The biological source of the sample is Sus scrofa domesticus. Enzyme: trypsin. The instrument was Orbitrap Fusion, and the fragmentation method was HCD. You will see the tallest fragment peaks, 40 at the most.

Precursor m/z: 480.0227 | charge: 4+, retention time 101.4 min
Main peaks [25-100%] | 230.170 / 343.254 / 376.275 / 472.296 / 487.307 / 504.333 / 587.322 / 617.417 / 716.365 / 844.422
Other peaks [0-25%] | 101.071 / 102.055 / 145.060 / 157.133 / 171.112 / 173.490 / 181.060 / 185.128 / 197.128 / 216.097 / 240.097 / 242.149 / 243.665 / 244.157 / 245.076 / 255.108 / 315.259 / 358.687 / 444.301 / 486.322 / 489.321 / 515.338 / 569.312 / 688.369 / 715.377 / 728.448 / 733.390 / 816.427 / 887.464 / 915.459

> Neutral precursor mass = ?
Mass (neutral) 1916.062 Da, computed as (m/z − 1.00728) × 4.

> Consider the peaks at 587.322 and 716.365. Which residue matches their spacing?
Subtraction gives 129.043, which matches the residue mass of glutamate (E) (129.043).

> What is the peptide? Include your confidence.
  (+229.16)-IEDEQALGSQLQK(+229.16) (prob. 0.99)

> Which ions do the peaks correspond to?
m/z 101.071: imm(Q)
m/z 102.055: imm(E)
m/z 145.060: int(GS)
m/z 157.133: int(AL-CO)
m/z 171.112: int(LG)
m/z 185.128: int(AL)
m/z 216.097: int(SQ)
m/z 230.170: whole tag
m/z 242.149: int(QL)
m/z 244.157: y2-NH3^2
m/z 245.076: int(ED)
m/z 315.259: a1
m/z 343.254: b1
m/z 376.275: y1
m/z 444.301: a2
m/z 472.296: b2
m/z 486.322: y2-H2O
m/z 487.307: y2-NH3
m/z 504.333: y2
m/z 569.312: b3-H2O
m/z 587.322: b3
m/z 617.417: y3
m/z 688.369: a4
m/z 716.365: b4
m/z 728.448: y4-NH3
m/z 816.427: a5
m/z 844.422: b5
m/z 887.464: a6
m/z 915.459: b6